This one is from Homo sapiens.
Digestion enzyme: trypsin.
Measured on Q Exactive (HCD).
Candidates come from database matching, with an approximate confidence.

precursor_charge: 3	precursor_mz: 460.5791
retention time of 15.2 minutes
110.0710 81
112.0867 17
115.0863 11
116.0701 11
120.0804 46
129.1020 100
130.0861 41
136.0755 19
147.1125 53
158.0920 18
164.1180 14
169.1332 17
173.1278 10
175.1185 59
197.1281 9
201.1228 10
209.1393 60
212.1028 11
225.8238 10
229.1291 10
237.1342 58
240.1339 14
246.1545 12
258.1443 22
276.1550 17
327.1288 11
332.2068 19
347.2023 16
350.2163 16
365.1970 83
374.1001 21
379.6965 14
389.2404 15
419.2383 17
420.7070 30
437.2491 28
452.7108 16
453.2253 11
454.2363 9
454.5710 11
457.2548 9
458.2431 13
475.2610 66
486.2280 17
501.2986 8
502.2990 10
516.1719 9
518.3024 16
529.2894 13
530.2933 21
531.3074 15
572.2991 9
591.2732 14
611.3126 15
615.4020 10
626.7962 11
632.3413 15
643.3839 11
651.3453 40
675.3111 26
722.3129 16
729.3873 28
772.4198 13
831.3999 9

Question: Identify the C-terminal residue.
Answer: Lysine [K].

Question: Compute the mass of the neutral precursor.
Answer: Computed: 1378.715 Da. Method: (m/z − 1.00728) × 3.

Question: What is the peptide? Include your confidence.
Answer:
- HVISVDPNDQKK (confident)

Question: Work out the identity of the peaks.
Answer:
* 147.11 = y1
* 632.34 = y5
* 729.39 = y6
* 365.20 = y6^2
* 572.30 = y10^2
* 237.13 = b2
* 350.22 = b3
* 437.25 = b4
* 651.35 = b6
* 129.10 = y1-18
* 130.09 = y1-17
* 332.21 = b3-18
* 419.24 = b4-18
* 209.14 = a2
* 327.13 = int DPN
* 486.23 = int NDQK
* 110.07 = imm H

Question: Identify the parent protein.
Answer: SWI/SNF-related matrix-associated actin-dependent regulator of chromatin subfamily D member 1 (SMARCD1, Q96GM5), residues 375 to 386 (not unique: other genes encoding it, 1).

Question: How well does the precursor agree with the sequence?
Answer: Theoretical m/z = 460.5808, thus error = -3.6 ppm.

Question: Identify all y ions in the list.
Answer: y1, y5, y6 and y10.